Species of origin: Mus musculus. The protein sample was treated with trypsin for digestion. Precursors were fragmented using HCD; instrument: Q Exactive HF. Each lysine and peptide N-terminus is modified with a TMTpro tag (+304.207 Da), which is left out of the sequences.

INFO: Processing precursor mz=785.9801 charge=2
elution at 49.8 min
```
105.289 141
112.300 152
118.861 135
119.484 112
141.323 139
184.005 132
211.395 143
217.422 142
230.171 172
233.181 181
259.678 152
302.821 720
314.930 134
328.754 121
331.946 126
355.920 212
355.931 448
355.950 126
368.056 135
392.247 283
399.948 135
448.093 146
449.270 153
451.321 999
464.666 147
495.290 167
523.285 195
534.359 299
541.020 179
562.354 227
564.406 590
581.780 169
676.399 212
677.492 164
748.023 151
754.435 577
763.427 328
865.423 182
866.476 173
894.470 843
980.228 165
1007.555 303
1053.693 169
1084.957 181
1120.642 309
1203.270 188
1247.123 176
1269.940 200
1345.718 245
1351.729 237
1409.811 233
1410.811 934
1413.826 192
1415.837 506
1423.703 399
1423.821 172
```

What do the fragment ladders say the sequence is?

Converting the precursor at m/z 785.9801 (2+) to neutral mass gives 1569.946 Da.

y ions: C-terminus first, starting mass water plus a proton (19.018):
y1 451.321: +432.303 = K(+304.21)
y2 564.406: +113.085 = L/I
y3 677.492: +113.086 = L/I
Difference between MH+ and the last y ion: 893.46 = a gap of unknown composition

b fragments, read from the N-terminus, starting with one proton (1.007):
b1 392.247: +391.240 = S with the terminal +304.21
b2 449.270: +57.023 = G
b3 562.354: +113.084 = L/I
b4 676.399: +114.045 = N
b5 763.427: +87.028 = S
b6 894.470: +131.043 = M
b7 1007.555: +113.085 = L/I
b8 1120.642: +113.087 = L/I
Gap between the last b ion and the whole peptide (MH+, less water): 432.30 = K(+304.21)

Matched peptide: SGINSMLLK. Calculated mass: 1569.941 Da. Caveat: nothing in these steps tells L from I.

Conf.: 0.99
Peak identities: 451.321 y1+ | 564.406 y2+ | 677.492 y3+ | 392.247 b1+ | 449.270 b2+ | 562.354 b3+ | 676.399 b4+ | 763.427 b5+ | 894.470 b6+ | 1007.555 b7+ | 1120.642 b8+ | 534.359 a3+ | 866.476 a6+